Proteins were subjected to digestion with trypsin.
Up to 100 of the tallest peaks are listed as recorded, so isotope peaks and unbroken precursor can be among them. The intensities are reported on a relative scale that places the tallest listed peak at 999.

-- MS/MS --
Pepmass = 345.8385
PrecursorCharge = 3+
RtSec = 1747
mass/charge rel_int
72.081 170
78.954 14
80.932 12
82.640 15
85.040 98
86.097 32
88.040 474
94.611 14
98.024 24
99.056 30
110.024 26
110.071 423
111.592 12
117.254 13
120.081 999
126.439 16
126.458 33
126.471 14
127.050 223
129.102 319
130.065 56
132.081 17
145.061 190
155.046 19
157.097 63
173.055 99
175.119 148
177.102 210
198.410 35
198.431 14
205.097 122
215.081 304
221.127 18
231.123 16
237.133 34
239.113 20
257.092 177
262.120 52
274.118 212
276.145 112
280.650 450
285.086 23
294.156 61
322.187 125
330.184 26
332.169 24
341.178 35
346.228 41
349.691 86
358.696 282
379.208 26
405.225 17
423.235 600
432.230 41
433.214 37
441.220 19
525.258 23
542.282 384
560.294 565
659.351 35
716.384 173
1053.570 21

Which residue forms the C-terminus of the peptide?
That is arginine (R).

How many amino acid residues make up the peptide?
The peptide is 9 residues long.

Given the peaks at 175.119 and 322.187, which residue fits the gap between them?
The distance between the peaks is 147.068, which fits the residue mass of phenylalanine (F), 147.068.

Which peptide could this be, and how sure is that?
DGFGVHTFR, near certain, 99%

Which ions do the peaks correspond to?
ion	m/z
y1 +R	175.119
y2 +F	322.187
y3 +T	423.235
y4 +H	560.294
y4^2+	280.650
y5^2+ +V	330.184
y6 +G	716.384
y6^2+	358.696
y7^2+ +F	432.230
b2 +DG	173.055
y3-18	405.225
y4-18	542.282
y6-18^2+	349.691
b2-18	155.046
a1	88.040
a2	145.061
internal GV-28	129.102
internal GV	157.097
internal GF-28	177.102
internal GF	205.097
internal VH	237.133
internal HT	239.113
internal GFG	262.120
internal GVH	294.156
imm. V	72.081
imm. H	110.071
imm. F	120.081

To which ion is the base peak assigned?
The ion at m/z 120.081 is imm. F, corresponding to the immonium ion of phenylalanine.

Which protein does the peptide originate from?
Catalase (SMACR_06468, A0A8S8ZN54), residues 244 to 252.

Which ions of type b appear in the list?
b2.